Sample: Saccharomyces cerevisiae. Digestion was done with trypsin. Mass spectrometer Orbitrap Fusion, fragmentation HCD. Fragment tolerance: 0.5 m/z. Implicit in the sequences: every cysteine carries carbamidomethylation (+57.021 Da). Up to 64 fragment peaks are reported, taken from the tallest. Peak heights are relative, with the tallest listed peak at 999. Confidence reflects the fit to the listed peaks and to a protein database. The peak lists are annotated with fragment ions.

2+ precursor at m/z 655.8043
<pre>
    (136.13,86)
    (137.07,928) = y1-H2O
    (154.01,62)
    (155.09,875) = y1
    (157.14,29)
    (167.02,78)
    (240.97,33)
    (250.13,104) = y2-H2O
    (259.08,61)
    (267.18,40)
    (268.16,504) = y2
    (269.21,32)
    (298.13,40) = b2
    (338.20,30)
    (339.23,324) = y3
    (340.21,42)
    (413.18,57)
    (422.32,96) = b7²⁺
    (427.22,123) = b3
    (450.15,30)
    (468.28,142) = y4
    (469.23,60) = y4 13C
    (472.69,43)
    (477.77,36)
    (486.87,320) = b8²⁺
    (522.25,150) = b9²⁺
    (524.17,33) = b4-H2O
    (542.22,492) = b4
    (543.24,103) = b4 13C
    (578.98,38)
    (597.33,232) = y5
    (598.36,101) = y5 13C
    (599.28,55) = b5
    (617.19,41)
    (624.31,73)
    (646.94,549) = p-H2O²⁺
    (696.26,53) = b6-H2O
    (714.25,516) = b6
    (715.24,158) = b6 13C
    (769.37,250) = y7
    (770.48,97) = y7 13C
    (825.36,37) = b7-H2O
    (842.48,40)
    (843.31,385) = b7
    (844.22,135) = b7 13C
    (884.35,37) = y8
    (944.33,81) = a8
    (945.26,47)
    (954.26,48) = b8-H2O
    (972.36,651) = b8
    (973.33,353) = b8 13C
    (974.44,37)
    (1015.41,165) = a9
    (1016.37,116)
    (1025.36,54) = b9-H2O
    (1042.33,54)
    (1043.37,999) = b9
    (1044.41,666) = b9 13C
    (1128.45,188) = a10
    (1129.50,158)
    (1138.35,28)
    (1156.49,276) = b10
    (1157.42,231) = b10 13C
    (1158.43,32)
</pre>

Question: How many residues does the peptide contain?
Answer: Its length is 11 residues.

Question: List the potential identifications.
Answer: R[Label:13C(6)15N(4)]MEDGDEEALK[Label:13C(6)15N(2)]
Estimated confidence: high

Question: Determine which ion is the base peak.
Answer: You are looking at b9 at m/z 1043.37, which corresponds to the first 9 residues (RMEDGDEEA), charge 1+.

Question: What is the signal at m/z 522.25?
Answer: Assignment for m/z 522.25: b9²⁺, i.e. the first 9 residues (RMEDGDEEA), charge 2+.

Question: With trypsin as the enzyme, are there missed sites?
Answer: No site was missed.